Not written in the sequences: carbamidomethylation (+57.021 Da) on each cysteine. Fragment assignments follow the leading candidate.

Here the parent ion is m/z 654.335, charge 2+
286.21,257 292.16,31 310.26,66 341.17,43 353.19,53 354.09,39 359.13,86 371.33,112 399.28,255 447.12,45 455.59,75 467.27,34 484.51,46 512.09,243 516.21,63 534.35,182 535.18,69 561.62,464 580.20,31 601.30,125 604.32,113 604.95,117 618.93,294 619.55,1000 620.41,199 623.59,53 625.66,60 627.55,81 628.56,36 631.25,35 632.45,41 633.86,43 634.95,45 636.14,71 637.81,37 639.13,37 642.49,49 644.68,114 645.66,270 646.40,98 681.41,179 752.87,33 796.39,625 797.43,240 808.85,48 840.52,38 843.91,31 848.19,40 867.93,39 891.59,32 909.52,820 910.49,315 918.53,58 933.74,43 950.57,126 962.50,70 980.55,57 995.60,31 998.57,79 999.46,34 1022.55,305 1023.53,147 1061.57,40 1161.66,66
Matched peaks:
ion	m/z
y2	310.26
y4	534.35
y5	681.41
y6	796.39
y7	909.52
y8	1022.55
y8 2+	512.09
y9 2+	561.62
y10 2+	618.93
b3	286.21
b4	399.28
b9	998.57
b10	1161.66
y2-H2O	292.16
y7-H2O	891.59
b9-H2O	980.55
a4	371.33
parent-H2O 2+	645.66
y4 iso1	535.18
y6 iso1	797.43
y7 iso1	910.49
b9 iso1	999.46
y8 iso1	1023.53
Proposed sequence: ADVIIDFSHYK 0.99
Intensity explained: 60%; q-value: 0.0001; Protein: 4-hydroxy-tetrahydrodipicolinate reductase (dapB, A0AAC9QUP7); Residues whose order the peaks leave open: S8-H9

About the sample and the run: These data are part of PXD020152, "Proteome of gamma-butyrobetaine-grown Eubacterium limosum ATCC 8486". Sample source (organism): Eubacterium limosum. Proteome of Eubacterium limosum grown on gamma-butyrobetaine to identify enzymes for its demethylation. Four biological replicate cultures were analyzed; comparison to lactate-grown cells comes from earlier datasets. Enzyme used for proteolysis: trypsin. Spectra from Orbitrap Fusion. Expect fragment mass errors of up to 0.5 m/z.